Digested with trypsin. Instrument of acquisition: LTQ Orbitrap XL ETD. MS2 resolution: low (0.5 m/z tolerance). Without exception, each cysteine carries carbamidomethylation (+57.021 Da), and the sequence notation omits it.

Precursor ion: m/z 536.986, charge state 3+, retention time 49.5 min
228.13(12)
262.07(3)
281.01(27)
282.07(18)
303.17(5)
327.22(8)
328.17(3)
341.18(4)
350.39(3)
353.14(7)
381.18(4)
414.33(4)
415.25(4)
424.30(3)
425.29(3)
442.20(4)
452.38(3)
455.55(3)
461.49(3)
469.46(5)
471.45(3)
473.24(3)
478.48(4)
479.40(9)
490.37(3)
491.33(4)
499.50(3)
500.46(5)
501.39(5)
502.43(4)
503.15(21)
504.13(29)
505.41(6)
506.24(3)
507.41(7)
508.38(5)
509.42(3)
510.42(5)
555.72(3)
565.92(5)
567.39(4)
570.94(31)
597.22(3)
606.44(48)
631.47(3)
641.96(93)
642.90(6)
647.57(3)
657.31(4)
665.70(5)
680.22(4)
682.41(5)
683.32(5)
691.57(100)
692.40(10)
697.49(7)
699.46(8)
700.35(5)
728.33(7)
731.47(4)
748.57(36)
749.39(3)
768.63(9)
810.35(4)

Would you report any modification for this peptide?
Modifications to report: none.

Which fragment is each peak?
503.15 → y(4)
699.46 → y(6) +PV
570.94 → y(10)(2+)
606.44 → y(11)(2+) +A
641.96 → y(12)(2+) +A
691.57 → y(13)(2+) +V
748.57 → y(14)(2+) +N
228.13 → b(2) +IN
504.13 → b(10)(2+)

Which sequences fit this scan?
INVAAALEKPVNLTR [firm, 99%]

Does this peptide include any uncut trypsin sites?
Missed cleavages: none.